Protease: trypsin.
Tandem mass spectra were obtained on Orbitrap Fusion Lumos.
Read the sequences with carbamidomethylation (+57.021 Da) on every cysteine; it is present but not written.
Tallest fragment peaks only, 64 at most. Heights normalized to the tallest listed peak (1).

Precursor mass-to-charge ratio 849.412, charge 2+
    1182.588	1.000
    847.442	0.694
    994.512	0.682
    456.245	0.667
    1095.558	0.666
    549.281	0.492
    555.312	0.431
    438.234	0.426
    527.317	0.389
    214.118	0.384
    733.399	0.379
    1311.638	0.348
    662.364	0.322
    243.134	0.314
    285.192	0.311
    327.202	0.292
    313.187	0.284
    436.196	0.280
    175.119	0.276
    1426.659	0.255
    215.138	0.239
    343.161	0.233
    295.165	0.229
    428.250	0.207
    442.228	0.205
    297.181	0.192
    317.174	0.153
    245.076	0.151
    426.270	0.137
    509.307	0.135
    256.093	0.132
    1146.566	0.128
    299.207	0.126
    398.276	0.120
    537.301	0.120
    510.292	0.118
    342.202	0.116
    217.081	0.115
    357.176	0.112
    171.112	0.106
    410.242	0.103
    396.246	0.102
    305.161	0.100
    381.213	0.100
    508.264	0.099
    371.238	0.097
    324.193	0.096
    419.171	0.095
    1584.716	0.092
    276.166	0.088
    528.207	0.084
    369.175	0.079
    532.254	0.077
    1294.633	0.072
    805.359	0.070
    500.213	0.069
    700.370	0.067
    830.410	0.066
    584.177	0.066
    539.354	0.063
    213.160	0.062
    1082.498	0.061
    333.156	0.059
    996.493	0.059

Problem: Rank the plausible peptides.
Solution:
  LGTDESTFNAILCTR [very high]

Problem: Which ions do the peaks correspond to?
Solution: 175.119 y1; 276.166 y2; 436.196 y3; 549.281 y4; 662.364 y5; 733.399 y6; 847.442 y7; 994.512 y8; 1095.558 y9; 1182.588 y10; 1311.638 y11; 1426.659 y12; 1584.716 y14; 171.112 b2; 419.171 y3-NH3; 532.254 y4-NH3; 830.410 y7-NH3; 369.175 b4-H2O; 217.081 int(TD); 245.076 int(DE); 333.156 int(FNA)

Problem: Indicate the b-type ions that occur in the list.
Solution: b2.

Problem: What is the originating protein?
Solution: Annexin (g.42195, A0A1B6FCI8, Cuerna arida), residues 240 to 254; it is shared, with other genes numbering 1.